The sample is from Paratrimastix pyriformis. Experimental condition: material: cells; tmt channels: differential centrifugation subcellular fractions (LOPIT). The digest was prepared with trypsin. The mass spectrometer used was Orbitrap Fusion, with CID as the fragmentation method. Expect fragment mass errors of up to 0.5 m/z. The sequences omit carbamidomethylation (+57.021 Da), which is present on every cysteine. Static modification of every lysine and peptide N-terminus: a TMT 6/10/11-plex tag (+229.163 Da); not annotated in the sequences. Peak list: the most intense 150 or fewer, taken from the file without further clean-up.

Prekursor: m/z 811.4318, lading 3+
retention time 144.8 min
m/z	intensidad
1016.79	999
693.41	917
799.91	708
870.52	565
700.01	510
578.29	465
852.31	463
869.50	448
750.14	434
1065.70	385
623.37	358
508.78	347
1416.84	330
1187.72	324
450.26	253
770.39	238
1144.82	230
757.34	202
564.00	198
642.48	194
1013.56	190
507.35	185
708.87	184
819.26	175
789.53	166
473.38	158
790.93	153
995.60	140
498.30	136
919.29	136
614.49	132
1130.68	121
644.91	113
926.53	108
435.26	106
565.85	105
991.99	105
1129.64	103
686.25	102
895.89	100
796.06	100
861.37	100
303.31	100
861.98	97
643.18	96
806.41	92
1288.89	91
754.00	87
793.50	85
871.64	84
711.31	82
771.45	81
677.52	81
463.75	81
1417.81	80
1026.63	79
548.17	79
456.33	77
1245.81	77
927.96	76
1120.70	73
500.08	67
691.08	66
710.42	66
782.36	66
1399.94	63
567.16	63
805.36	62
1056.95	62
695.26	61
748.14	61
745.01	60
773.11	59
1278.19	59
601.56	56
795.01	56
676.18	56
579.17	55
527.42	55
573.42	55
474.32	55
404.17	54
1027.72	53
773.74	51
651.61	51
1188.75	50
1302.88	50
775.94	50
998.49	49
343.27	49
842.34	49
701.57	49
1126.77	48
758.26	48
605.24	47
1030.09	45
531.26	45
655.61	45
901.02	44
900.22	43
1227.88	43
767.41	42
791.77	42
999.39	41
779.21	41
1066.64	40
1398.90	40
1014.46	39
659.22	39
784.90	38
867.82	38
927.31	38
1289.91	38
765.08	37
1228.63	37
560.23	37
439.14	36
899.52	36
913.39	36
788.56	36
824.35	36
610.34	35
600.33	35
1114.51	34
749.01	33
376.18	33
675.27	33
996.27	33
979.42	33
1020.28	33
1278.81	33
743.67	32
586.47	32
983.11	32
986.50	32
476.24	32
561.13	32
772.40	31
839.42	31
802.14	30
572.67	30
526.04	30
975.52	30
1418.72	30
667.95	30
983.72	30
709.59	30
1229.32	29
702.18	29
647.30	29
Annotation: 1016.79 (y8), 693.41 (y5), 870.52 (b15^2), 700.01 (b12-H2O^2), 578.29 (y4), 869.50 (b6), 1065.70 (b18^2), 623.37 (b10^2), 508.78 (y8^2), 1416.84 (b12), 1187.72 (y10), 450.26 (y3), 770.39 (b5), 1144.82 (b9), 757.34 (b13^2), 642.48 (b4), 1013.56 (b8), 708.87 (b12^2), 789.53 (y6-NH3), 995.60 (b8-H2O), 919.29 (b16-H2O^2 or y7), 614.49 (b10-H2O^2 or a4), 1130.68 (y9), 644.91 (y11^2), 926.53 (b7), 565.85 (y9^2), 991.99 (b17^2), 1129.64 (b19^2), 895.89 (y16^2), 303.31 (y2), 643.18 (b11-H2O^2), 806.41 (y6), 1288.89 (y11), 754.00 (y13^2), 771.45 (b5 isotope), 1417.81 (b12 isotope), 456.33 (b2), 1245.81 (b10), 579.17 (y4 isotope), 527.42 (b3), 1188.75 (y10 isotope), 1302.88 (b11), 343.27 (b1), 1014.46 (b8 isotope), 1289.91 (y11 isotope)
Best hit: IIADQVGSMTGNPLLDQFQR
P(correct): 99%
Alternative assignments: n/a
Chemical formula: C103[13C]4H175N28[15N]O33S
Theoretical neutral mass: 2431.2732 Da
Mass error: +0.1 ppm
Matched intensity: 57%
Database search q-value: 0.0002
Source protein: Cullin N-terminal domain-containing protein (PAPYR_2820, A0ABQ8UTB6)
Position in protein: 72-91
Taxon: Paratrimastix pyriformis
Precursor neutral mass: 2431.274 Da
Order not shown by the fragments: none